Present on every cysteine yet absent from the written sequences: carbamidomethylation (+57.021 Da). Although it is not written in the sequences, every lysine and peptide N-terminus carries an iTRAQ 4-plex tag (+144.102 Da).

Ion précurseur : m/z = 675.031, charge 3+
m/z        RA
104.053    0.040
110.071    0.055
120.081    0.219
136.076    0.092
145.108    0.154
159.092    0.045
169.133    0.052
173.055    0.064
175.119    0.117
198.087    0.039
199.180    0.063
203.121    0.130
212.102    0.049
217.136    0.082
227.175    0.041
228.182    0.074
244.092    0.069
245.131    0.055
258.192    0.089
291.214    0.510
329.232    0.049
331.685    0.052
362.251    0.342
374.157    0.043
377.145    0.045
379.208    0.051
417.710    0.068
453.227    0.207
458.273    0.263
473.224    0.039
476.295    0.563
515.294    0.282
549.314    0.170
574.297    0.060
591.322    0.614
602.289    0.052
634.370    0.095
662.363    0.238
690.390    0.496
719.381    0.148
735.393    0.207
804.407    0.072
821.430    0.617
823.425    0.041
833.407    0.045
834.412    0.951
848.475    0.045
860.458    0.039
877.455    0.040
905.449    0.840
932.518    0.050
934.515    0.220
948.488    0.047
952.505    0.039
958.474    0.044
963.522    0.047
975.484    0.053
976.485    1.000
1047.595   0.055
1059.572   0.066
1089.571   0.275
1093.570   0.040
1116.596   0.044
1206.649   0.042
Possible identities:
1. IAEGFGDAALIMVDNAK: very high, 99%
PTMs: only the fixed ones | Calculated mass: 2022.0699 Da | Backbone bonds with an ion: 16 of 16
Matched peaks: y1 291.214 | y2 362.251 | y3 476.295 | y4 591.322 | y5 690.390 | y6 821.430 | y7 934.515 | y8 1047.595 | b1 258.192 | b2 329.232 | b3 458.273 | b4 515.294 | b5 662.363 | b6 719.381 | b7 834.412 | b8 905.449 | b9 976.485 | b10 1089.571 | y4-NH3 574.297 | y6-NH3 804.407 | b9-H2O 958.474 | a5 634.370 | a8 877.455 | a9 948.488 | internal GD 173.055 | internal LI-CO 199.180 | internal IM-CO 217.136 | internal LI 227.175 | internal GDA 244.092 | internal IM 245.131 | internal GFGD 377.145 | Imm-M 104.053 | Imm-F 120.081 | tag ion 145.108

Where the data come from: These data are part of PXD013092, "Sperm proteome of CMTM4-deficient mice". Species: Mus musculus. The sample: material: sperm; itraq mix: Cmtm4 knockout and wild type. The protease here was trypsin. The instrument in this experiment was Q Exactive.